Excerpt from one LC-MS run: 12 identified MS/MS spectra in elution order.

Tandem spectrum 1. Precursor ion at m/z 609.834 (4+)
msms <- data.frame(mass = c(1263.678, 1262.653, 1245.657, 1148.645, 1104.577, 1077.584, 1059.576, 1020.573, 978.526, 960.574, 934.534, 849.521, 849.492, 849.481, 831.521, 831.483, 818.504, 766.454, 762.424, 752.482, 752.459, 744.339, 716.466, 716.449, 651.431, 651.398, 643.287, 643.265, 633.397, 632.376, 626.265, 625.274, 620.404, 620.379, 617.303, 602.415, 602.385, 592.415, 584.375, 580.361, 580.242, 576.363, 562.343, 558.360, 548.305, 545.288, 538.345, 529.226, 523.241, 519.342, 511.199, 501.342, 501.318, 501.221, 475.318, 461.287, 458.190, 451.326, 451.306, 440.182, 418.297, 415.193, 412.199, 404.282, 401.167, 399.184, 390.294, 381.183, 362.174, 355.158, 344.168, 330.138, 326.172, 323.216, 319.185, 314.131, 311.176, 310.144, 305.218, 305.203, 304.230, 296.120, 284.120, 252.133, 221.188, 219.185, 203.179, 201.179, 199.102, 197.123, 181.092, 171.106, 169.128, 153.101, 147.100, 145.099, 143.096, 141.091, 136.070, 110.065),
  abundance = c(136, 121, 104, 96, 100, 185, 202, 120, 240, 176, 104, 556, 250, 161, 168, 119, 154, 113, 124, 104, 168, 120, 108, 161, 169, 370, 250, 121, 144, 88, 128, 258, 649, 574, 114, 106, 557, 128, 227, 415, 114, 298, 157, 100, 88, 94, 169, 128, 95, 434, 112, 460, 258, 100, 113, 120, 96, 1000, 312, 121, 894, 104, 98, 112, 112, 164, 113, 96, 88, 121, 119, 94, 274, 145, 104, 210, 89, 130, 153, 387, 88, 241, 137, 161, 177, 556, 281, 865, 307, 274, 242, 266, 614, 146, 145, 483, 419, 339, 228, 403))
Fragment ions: int PVE at 326.17; int SGAN at 330.14; int PTDS at 401.17; b1 at 418.30; y1 at 451.33; int PTDSG at 458.19; b2-H2O at 501.34; b2 at 519.34; int PTDSGA at 529.23; y2-H2O at 562.34; y2 at 580.36; b3-H2O at 602.39; b3 at 620.40; y3-H2O at 633.40; y3 at 651.40; y4 at 752.46; b5 at 818.50; y5-H2O at 831.48; y5 at 849.49; y6 at 978.53; b8-H2O at 1059.58; b8 at 1077.58; b10 at 1262.65
Shortlist:
1. [iTRAQ8plex]-LTTPTDSGANPVEPTAEK[iTRAQ8plex] - 0.99
Modifications: an iTRAQ 8-plex tag on the N-terminus and an iTRAQ 8-plex tag on K18; Calculated monoisotopic mass: 2435.3005 Da

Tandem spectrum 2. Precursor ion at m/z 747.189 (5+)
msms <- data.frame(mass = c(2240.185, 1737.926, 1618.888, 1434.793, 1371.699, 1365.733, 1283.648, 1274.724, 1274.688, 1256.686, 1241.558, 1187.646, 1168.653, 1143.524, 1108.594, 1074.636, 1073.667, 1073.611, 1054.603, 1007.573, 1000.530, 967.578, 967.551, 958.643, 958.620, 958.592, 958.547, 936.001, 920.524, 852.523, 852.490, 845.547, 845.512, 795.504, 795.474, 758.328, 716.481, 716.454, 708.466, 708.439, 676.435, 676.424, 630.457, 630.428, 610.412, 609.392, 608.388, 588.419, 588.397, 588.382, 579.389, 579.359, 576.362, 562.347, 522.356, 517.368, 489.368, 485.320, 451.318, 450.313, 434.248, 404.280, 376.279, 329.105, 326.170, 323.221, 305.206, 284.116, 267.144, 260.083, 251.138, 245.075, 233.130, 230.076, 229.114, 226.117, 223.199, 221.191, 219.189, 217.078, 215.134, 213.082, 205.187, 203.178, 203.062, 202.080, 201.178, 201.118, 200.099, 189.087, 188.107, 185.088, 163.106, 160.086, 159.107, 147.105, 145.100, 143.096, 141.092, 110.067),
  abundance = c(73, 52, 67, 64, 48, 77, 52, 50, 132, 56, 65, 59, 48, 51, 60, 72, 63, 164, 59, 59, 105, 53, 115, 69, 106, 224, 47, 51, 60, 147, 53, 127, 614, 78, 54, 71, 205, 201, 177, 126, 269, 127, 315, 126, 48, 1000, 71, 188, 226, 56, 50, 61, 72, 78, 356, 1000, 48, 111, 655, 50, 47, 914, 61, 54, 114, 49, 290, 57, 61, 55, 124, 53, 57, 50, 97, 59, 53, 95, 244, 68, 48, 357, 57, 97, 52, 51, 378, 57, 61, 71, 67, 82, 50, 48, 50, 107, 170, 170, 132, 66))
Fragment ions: int PDI at 326.17; a1 at 376.28; b1 at 404.28; y1 at 451.32; a2 at 489.37; b2 at 517.37; y2-NH3 at 562.35; y2 at 579.39; b3 at 630.46; y3 at 676.44; y7 at 1108.59; b10 at 1365.73; b11-H2O at 1434.79; b14-H2O at 1737.93
Shortlist:
1. [iTRAQ8plex]-VLIPQGHDNSSTTTDEVEAPDITSEDPQK[iTRAQ8plex] - 0.90
Modifications: an iTRAQ 8-plex tag on the N-terminus and an iTRAQ 8-plex tag on K29; Calculated monoisotopic mass: 3730.8635 Da

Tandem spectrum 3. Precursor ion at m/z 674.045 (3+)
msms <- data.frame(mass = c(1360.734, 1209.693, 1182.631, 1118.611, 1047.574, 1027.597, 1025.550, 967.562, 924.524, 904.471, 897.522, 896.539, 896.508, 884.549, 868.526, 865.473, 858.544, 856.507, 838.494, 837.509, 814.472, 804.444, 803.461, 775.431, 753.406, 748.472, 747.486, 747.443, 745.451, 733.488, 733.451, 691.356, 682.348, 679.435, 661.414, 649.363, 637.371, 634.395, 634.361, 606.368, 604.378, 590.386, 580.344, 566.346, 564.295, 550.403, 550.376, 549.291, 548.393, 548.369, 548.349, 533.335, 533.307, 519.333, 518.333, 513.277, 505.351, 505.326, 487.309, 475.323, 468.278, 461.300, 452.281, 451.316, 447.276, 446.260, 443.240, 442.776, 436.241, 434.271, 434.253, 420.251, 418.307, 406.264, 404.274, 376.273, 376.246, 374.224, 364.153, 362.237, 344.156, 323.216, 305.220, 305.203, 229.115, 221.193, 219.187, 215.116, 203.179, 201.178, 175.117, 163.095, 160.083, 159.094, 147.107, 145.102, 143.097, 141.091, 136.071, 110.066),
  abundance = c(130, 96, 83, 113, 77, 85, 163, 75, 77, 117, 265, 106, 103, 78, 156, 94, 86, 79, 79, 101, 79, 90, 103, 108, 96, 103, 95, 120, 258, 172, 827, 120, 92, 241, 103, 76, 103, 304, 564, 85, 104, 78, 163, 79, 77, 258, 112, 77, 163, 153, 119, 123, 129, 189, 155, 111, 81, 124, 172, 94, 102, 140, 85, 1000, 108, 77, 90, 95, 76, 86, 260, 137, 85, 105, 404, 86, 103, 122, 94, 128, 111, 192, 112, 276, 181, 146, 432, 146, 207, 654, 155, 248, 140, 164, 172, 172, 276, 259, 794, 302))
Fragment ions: b1 at 404.27; y1 at 451.32; b2-H2O at 487.31; b2 at 505.33; y2 at 550.38; a3 at 606.37; b3 at 634.36; y3-H2O at 661.41; y3 at 679.44; b4 at 733.45; y5 at 837.51; b5 at 896.51; y6 at 924.52; b6 at 1025.55
Shortlist:
1. [iTRAQ8plex]-VTEVYEASSAEVK[iTRAQ8plex] - 0.99
Modifications: an iTRAQ 8-plex tag on the N-terminus and an iTRAQ 8-plex tag on K13; Calculated monoisotopic mass: 2019.0986 Da

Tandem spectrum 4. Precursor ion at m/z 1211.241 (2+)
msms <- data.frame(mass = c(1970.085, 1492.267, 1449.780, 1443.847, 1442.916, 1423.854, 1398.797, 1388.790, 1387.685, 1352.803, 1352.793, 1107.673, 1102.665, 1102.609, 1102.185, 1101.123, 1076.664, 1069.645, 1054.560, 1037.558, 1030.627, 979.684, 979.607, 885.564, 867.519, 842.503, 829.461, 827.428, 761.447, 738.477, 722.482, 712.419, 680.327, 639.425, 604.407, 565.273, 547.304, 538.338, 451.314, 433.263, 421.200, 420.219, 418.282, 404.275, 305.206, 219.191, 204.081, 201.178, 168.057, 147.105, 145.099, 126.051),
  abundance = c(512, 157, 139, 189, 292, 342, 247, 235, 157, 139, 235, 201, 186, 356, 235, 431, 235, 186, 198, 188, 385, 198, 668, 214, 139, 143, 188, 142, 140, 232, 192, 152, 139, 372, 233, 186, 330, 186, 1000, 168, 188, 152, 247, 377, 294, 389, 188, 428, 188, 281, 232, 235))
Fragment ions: b2 at 433.26; y1 at 451.31; y2 at 538.34; b3 at 547.30; b8 2+ at 712.42; y4 at 738.48; b10 2+ at 842.50; y5-H2O at 867.52; b4 at 979.61; y7 at 1069.65; b5 at 1076.66; b7 at 1352.79
Shortlist:
1. [iTRAQ8plex]-GANK[iTRAQ8plex]PFEAIFVTSK[iTRAQ8plex] - 0.99
Modifications: an iTRAQ 8-plex tag on the N-terminus, an iTRAQ 8-plex tag on K4 and an iTRAQ 8-plex tag on K14; Calculated monoisotopic mass: 2420.4196 Da

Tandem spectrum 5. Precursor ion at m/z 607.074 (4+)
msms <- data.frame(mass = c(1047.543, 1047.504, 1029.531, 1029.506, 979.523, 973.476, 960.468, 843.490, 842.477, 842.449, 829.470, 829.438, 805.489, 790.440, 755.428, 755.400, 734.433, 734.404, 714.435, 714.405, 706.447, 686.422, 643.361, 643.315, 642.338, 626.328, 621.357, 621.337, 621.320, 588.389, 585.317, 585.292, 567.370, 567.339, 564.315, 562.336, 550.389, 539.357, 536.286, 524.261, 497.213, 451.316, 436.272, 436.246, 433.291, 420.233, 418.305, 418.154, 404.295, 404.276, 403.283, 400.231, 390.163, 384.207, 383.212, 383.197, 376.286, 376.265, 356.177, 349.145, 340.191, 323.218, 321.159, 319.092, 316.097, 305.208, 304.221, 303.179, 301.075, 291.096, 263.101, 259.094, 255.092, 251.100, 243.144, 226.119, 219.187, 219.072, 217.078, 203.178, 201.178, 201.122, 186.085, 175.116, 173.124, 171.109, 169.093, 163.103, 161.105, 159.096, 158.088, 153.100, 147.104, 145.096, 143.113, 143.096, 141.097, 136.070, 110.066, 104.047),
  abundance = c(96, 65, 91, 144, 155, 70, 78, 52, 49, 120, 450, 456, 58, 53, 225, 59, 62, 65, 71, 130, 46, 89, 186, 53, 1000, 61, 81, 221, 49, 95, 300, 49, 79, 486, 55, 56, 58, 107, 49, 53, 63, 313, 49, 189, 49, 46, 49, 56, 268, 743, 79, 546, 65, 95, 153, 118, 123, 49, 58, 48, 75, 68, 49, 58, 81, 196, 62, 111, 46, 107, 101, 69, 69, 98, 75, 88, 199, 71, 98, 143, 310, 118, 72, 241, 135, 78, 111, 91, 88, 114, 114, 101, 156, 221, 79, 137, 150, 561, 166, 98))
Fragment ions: b1 at 436.25; y1 at 451.32; b2 at 564.32; y2 at 588.39; y13 3+ at 621.32; b3 at 621.34; b4 at 734.40; y5 at 979.52
Shortlist:
1. [iTRAQ8plex]-MQGLAVTDYYPMYHK[iTRAQ8plex] - 0.90
Modifications: an iTRAQ 8-plex tag on the N-terminus and an iTRAQ 8-plex tag on K15; Calculated monoisotopic mass: 2424.2431 Da

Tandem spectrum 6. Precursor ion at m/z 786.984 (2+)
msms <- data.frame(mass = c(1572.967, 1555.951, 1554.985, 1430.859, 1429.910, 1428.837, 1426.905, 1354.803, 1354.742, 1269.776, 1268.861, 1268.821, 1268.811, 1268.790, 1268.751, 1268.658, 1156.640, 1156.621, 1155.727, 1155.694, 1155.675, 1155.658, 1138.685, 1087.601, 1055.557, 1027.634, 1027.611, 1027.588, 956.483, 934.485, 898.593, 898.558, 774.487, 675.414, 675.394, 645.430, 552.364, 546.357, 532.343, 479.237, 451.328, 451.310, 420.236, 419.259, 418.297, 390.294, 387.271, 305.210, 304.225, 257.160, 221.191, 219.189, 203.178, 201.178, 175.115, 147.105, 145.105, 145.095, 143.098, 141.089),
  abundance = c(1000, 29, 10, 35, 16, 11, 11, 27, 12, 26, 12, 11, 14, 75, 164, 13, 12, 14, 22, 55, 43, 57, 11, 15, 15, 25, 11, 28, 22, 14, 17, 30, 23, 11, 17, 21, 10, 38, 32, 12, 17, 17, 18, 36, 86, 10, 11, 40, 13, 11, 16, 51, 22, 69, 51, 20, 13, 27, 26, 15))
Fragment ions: y2-NH3 at 257.16; y3 at 387.27; b1 at 418.30; b2 at 546.36; b3 at 675.39; y8 at 898.56; y9 at 1027.59; b7 at 1087.60; y10 at 1155.66
Shortlist:
1. [iTRAQ8plex]-LQELNNAVLVR - 0.90
Modifications: an iTRAQ 8-plex tag on the N-terminus; Calculated monoisotopic mass: 1571.9302 Da

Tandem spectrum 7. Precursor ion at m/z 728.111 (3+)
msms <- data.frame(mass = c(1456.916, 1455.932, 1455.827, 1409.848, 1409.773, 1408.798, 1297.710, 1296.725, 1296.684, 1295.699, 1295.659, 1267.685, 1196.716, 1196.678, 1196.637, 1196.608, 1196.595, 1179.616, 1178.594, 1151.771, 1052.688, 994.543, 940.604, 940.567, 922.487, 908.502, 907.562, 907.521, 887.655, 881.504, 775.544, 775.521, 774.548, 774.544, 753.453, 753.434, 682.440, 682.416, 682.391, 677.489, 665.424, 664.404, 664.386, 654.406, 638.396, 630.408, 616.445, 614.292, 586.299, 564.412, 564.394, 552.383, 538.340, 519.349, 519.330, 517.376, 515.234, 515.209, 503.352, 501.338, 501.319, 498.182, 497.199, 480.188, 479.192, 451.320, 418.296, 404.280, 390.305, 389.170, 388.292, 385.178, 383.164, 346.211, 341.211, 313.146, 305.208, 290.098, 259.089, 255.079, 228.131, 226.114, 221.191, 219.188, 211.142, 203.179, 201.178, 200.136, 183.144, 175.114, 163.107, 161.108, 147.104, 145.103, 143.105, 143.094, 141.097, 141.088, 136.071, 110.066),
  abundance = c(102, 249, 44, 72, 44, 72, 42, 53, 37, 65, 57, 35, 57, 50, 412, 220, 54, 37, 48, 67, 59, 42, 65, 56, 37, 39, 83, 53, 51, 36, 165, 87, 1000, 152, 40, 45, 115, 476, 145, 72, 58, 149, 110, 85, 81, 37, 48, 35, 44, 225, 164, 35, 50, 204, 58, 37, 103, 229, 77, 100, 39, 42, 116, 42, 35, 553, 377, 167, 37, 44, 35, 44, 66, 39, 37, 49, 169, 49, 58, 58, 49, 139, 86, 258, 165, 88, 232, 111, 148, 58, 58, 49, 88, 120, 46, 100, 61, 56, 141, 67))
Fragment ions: int SSD at 290.10; int SSDV at 389.17; a1 at 390.31; b1 at 418.30; y1 at 451.32; b2-H2O at 501.34; int PQSSD at 515.21; b2 at 519.35; y2 at 564.39; y9 2+ at 638.40; a3 at 654.41; b3-H2O at 664.40; y3 at 677.49; b3 at 682.42; y4 at 774.54; b5 at 907.52; b6 at 994.54; b8-H2O at 1178.59; b8 at 1196.61; a9 at 1267.69; b9 at 1295.66
Shortlist:
1. [iTRAQ8plex]-ITYPQSSDVIPLLK[iTRAQ8plex] - 0.99
Modifications: an iTRAQ 8-plex tag on the N-terminus and an iTRAQ 8-plex tag on K14; Calculated monoisotopic mass: 2181.2870 Da

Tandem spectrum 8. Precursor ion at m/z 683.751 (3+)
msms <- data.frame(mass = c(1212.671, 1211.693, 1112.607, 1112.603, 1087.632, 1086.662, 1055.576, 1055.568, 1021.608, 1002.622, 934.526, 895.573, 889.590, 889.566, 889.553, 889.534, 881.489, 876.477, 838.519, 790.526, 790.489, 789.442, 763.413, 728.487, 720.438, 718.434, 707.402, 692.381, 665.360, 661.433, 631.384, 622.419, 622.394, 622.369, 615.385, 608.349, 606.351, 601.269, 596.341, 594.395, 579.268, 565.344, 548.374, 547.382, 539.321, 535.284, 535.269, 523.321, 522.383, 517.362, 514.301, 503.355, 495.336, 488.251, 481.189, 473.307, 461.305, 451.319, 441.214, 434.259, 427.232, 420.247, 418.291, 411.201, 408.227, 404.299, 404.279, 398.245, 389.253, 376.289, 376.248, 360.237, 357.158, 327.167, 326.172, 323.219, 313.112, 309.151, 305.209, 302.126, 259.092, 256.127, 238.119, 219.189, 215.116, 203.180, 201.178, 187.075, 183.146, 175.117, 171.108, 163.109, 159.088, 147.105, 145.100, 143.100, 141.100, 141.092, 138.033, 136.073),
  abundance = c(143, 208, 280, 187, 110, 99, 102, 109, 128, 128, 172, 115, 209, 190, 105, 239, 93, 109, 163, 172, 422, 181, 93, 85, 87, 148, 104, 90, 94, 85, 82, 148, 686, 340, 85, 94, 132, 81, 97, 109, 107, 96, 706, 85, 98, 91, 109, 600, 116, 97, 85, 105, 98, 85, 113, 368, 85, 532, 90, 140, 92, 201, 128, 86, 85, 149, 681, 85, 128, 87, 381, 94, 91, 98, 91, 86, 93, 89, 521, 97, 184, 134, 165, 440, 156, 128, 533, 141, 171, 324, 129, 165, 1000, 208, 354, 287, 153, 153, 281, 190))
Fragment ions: b1 at 376.25; y1 at 451.32; a2 at 495.34; b2 at 523.32; y2 at 548.37; a3 at 594.40; b3 at 622.39; b5 at 790.49; b6 at 889.55; y6 at 934.53; b7 at 1002.62
Shortlist:
1. [iTRAQ8plex]-AFVPAVLLGEAEPK[iTRAQ8plex] - 0.99
Modifications: an iTRAQ 8-plex tag on the N-terminus and an iTRAQ 8-plex tag on K14; Calculated monoisotopic mass: 2048.2131 Da

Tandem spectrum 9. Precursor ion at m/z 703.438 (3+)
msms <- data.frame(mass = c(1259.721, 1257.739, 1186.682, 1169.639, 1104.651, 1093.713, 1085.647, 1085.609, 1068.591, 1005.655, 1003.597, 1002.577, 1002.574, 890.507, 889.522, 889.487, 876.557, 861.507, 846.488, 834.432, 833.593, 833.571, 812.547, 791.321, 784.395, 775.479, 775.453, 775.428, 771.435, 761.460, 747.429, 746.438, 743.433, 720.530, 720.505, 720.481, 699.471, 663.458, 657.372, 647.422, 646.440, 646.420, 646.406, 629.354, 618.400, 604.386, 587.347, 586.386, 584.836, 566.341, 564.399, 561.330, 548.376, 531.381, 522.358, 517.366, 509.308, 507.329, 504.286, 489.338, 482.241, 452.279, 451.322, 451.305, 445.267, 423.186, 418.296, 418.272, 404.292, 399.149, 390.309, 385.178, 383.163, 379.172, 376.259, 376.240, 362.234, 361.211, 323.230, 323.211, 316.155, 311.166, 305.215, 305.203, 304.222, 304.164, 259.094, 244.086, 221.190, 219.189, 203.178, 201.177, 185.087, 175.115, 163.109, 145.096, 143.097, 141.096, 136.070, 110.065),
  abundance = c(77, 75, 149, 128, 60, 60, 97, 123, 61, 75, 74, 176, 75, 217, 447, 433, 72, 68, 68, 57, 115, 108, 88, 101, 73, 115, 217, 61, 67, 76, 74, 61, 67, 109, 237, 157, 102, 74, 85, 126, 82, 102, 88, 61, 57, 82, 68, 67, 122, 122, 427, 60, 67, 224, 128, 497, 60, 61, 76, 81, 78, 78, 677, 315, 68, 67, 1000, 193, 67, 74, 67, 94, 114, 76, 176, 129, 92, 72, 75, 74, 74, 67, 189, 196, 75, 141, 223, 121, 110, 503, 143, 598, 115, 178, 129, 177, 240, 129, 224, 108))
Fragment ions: a1 at 390.31; b1 at 418.30; y1 at 451.32; b2 at 517.37; y2 at 564.40; b3 at 646.41; y3-NH3 at 646.44; y3 at 663.46; y4 at 720.48; b4 at 775.45; y5 at 833.57; b5 at 889.49; b6 at 1002.58; y7 at 1005.66; b7-H2O at 1085.61; b8-H2O at 1186.68
Shortlist:
1. [iTRAQ8plex]-LVEENITTAIGVLK[iTRAQ8plex] - 0.99
Modifications: an iTRAQ 8-plex tag on the N-terminus and an iTRAQ 8-plex tag on K14; Calculated monoisotopic mass: 2107.2714 Da

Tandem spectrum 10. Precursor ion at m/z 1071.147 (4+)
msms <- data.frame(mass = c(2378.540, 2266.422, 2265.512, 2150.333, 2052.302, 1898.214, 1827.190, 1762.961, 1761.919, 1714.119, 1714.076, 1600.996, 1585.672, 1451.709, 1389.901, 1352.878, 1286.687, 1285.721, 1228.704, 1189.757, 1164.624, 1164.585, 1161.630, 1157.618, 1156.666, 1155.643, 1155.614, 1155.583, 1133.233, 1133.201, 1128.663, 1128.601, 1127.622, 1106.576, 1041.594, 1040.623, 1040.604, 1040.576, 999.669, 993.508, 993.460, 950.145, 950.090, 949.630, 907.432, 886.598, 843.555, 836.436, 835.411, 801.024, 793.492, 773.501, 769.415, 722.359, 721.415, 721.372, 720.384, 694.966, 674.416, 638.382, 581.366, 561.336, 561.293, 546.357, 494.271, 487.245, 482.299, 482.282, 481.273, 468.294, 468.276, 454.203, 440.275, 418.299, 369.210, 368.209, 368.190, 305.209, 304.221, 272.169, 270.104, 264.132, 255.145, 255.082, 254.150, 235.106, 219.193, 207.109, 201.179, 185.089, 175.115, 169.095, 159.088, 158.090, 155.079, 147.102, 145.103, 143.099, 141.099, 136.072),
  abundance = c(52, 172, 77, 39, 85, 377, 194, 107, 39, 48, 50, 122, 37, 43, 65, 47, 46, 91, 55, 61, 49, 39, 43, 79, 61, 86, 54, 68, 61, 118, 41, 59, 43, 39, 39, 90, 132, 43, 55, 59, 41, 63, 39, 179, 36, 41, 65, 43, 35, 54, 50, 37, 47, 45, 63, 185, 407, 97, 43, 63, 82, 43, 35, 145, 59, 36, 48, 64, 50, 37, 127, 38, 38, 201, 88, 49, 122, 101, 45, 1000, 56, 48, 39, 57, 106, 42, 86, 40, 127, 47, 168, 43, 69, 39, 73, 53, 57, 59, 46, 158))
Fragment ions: y1-NH3 at 158.09; int PGV at 254.15; y2-NH3 at 255.15; y2 at 272.17; b1 at 418.30; b2 at 546.36; b7 2+ at 694.97; y9 at 1040.58; y10 at 1127.62; b16 2+ at 1133.20; b17 2+ at 1189.76; b9 at 1601.00; b10 at 1714.08; b11 at 1827.19; b12 at 1898.21; b14 at 2052.30
Shortlist:
1. [iTRAQ8plex]-IQPSILK[iTRAQ8plex]PDIIAPGVNILAAYSLGTSPTTLLQDPR - 0.90
Modifications: an iTRAQ 8-plex tag on the N-terminus and an iTRAQ 8-plex tag on K7; Calculated monoisotopic mass: 4280.4609 Da

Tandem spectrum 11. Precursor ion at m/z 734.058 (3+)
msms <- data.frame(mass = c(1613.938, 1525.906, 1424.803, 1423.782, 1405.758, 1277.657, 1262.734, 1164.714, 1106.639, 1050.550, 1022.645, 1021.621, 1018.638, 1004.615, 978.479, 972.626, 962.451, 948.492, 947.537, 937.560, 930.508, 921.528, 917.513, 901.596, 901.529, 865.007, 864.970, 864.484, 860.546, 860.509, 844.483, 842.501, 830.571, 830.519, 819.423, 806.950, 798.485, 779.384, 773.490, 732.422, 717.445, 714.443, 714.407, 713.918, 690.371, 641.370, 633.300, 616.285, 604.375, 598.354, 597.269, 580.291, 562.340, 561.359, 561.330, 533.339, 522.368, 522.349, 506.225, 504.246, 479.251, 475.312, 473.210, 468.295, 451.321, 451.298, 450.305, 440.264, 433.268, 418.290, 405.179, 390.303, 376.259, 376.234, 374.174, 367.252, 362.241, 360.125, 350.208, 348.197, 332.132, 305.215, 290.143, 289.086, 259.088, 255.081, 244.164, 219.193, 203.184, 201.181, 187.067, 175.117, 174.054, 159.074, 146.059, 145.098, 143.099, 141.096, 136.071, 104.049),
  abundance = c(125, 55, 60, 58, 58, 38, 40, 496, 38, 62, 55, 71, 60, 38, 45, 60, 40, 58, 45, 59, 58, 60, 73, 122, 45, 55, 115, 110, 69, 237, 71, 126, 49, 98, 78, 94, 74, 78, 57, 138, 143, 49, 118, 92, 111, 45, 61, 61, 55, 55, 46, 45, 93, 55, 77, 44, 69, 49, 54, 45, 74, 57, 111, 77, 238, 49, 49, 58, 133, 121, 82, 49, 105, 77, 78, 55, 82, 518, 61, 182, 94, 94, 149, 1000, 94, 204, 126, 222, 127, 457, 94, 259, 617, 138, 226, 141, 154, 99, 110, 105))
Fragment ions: b2 at 289.09; cleaved tag at 305.22; a3 at 332.13; b3 at 360.13; y1 at 451.32; b4 at 473.21; y2 at 522.35; y9 2+ at 713.92; y4 at 798.49; y11 2+ at 806.95; y12 2+ at 864.48; y5-NH3 at 937.56; y14-H2O 2+ at 947.54; y7 at 1164.71; y8-NH3 at 1262.73; y10 at 1525.91
Shortlist:
1. [Acetyl]-MDAIDSVFDPLREFAK[iTRAQ8plex] - 0.90
Modifications: acetylation on the N-terminus and an iTRAQ 8-plex tag on K16; Calculated monoisotopic mass: 2199.1189 Da

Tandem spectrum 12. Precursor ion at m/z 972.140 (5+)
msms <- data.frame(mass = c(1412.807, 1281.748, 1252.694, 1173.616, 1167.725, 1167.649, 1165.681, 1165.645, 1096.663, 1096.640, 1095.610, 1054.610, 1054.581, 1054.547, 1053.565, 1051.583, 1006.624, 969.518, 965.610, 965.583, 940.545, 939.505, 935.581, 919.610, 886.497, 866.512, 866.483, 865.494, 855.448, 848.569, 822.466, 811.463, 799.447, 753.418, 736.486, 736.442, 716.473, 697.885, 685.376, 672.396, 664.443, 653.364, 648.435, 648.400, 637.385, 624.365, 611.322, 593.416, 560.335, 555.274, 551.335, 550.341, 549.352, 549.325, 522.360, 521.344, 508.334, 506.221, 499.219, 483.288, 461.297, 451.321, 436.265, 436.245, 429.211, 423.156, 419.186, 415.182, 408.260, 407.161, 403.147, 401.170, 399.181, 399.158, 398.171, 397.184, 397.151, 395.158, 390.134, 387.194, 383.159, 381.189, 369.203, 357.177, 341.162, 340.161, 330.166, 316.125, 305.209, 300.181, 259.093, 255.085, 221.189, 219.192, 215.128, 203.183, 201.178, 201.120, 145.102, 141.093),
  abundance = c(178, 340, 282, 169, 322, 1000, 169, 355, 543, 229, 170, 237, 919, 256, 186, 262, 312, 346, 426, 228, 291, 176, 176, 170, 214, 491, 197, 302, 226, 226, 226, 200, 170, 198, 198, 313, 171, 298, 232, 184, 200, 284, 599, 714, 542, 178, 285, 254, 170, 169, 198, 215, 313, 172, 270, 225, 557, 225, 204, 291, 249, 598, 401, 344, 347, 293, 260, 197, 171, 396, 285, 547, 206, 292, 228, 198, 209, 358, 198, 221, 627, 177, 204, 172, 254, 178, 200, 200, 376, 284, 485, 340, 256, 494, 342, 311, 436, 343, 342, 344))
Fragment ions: cleaved tag at 305.21; a1 at 408.26; b1 at 436.25; y1 at 451.32; y2 at 508.33; a2 at 521.34; b2 at 549.33; y3 at 637.39; b3 at 648.40; y4 at 736.44; b4 at 811.46; y5 at 865.49; b5 at 939.51; y6 at 1051.58; b6 at 1054.55; b7 at 1167.65
Shortlist:
1. [iTRAQ8plex]-MLVYQDLLTGDELLSDSFPYK[iTRAQ8plex]EIENGILWEVEGK[iTRAQ8plex] - 0.90
Modifications: an iTRAQ 8-plex tag on the N-terminus, an iTRAQ 8-plex tag on K21 and an iTRAQ 8-plex tag on K34; Calculated monoisotopic mass: 4855.5650 Da

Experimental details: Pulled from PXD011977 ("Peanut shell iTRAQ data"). Sample organism: Arachis hypogaea. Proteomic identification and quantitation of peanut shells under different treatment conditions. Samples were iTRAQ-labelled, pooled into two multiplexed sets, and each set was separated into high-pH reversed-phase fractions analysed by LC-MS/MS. The protease used was trypsin. Measured on TripleTOF 5600.